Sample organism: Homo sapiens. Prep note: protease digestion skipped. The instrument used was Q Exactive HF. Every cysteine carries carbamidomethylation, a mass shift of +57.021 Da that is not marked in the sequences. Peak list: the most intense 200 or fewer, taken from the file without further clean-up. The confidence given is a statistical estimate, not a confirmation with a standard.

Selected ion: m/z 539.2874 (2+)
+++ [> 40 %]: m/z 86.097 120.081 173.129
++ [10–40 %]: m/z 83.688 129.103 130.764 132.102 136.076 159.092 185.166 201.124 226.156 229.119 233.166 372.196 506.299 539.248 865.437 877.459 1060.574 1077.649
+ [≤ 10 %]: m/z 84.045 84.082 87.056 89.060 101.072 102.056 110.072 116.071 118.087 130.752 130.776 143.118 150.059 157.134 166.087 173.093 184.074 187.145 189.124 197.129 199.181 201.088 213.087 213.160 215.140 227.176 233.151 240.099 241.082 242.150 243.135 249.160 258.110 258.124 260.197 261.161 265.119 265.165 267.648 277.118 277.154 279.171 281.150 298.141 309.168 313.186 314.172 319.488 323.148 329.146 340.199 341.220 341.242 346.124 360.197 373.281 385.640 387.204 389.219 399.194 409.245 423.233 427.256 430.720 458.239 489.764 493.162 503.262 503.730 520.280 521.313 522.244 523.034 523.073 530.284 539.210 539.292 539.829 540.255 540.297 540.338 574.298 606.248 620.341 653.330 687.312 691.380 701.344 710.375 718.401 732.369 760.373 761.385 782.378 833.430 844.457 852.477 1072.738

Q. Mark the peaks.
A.
118.087,y1 +V
281.150,y2 +Y
409.245,y3 +K
506.299,y4 +P
620.341,y5 +N
691.380,y6 +A
877.459,y7 +W
201.124,b2 +SL
387.204,b3 +W
458.239,b4 +A
430.720,y7-NH3^2+
173.129,a2
530.284,prec-H2O^2+
539.292,prec^2+
340.199,int NPK
389.219,int PKY
503.262,int NPKY
84.082,imm K-NH3
86.097,imm L/I
87.056,imm N
136.076,imm Y
159.092,imm W

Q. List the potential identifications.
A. {"SLWANPKYV": "probable, 90%"}

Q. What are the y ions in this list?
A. y1, y2, y3, y4, y5, y6 and y7.

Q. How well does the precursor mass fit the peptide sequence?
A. Since the calculated m/z is 539.2900, the error works out to -4.9 ppm.

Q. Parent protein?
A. Branched-chain-amino-acid aminotransferase, cytosolic (BCAT1, P54687), residues 203 to 211.

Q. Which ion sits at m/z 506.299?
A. The peak at m/z 506.299 comes from y4, that is, the last 4 residues (PKYV), charge 1+.